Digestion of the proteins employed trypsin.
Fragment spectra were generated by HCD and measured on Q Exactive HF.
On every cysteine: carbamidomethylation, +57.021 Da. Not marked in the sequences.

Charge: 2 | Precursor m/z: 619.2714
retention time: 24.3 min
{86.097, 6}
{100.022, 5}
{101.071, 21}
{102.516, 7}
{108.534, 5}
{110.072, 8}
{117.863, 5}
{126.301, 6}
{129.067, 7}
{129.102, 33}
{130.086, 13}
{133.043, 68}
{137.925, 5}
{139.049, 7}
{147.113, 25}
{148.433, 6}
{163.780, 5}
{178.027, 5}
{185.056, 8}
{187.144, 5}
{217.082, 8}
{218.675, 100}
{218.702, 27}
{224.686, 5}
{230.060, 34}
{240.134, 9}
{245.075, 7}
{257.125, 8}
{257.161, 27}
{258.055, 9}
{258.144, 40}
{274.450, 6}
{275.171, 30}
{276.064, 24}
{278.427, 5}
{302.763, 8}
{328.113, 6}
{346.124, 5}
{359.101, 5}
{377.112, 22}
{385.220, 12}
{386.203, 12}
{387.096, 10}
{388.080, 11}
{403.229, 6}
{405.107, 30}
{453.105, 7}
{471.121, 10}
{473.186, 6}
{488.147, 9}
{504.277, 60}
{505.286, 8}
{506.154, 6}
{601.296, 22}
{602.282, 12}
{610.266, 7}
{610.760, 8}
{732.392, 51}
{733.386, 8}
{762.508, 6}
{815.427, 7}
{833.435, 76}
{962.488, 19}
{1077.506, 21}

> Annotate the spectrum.
86.097 -> immonium L/I, 101.071 -> immonium Q, 129.102 -> y1-H2O, 130.086 -> y1-NH3, 133.043 -> a1, 147.113 -> y1, 217.082 -> internal DT, 245.075 -> internal N[+0.9840]E, 257.125 -> internal QQ, 257.161 -> y2-H2O, 258.055 -> b2-H2O, 258.144 -> y2-NH3, 275.171 -> y2, 276.064 -> b2, 328.113 -> internal N[+0.9840]ET-H2O, 346.124 -> internal N[+0.9840]ET, 377.112 -> a3, 385.220 -> y3-H2O, 386.203 -> y3-NH3, 387.096 -> b3-H2O, 388.080 -> b3-NH3, 403.229 -> y3, 405.107 -> b3, 488.147 -> b4-H2O, 504.277 -> y4, 506.154 -> b4, 601.296 -> y5-H2O, 602.282 -> y5-NH3, 610.266 -> parent-H2O++, 610.760 -> parent-NH3++, 732.392 -> y6, 815.427 -> y7-H2O, 833.435 -> y7, 1077.506 -> y9

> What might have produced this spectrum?
CN[+0.9840]ETLDTQQK, confident, 99%

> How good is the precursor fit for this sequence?
Referenced to the computed m/z of 619.2719, the error is -0.8 ppm.